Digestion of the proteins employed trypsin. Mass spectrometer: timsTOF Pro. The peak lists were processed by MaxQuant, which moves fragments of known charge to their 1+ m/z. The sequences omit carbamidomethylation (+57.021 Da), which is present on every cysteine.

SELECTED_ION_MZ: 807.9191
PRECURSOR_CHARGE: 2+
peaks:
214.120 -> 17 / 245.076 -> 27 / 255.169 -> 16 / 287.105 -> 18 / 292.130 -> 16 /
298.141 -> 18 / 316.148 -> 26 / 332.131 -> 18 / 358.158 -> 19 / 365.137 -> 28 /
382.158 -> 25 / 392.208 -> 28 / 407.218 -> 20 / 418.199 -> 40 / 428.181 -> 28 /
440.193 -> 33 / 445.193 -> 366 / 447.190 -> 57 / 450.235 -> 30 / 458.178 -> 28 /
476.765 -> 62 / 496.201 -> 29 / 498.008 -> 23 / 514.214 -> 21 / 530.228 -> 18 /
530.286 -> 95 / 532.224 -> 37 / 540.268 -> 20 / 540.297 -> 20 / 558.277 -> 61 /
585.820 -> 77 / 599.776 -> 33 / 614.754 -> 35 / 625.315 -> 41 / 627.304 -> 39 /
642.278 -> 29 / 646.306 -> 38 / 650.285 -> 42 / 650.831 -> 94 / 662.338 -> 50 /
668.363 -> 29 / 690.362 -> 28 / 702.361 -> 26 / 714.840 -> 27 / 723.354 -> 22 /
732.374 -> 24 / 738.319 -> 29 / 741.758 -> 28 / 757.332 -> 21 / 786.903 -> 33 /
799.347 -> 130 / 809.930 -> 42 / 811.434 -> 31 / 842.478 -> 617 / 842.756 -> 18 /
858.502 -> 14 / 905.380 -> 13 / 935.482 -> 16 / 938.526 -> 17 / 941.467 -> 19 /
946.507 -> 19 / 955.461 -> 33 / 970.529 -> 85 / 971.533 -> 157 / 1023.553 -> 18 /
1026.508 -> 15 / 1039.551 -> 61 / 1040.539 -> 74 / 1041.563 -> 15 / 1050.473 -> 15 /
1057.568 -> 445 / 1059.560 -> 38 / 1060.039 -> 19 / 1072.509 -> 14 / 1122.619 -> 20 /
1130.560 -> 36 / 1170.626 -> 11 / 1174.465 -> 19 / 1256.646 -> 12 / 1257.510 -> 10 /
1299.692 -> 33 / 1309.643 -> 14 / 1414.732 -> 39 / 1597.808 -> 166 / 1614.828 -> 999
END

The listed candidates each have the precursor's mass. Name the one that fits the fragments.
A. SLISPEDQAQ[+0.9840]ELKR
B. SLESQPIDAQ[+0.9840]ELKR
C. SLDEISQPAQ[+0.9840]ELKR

Candidate C. b and y ions with a match: 2 for A, 2 for B and 11 for C.

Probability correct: 0.90
Assignments: 298.141 (b3-H2O), 316.148 (b3), 358.158 (internal LDE), 445.193 (b4), 476.765 (y8-H2O(2+)), 530.286 (a5), 540.268 (b5-H2O), 558.277 (b5), 585.820 (y10(2+)), 627.304 (b6-H2O), 668.363 (internal PAQ[+0.9840]ELK), 842.478 (y7), 941.467 (b9), 970.529 (y8), 1039.551 (y9-H2O), 1040.539 (y9-NH3), 1057.568 (y9), 1170.626 (y10), 1299.692 (y11), 1414.732 (y12), 1614.828 (precursor)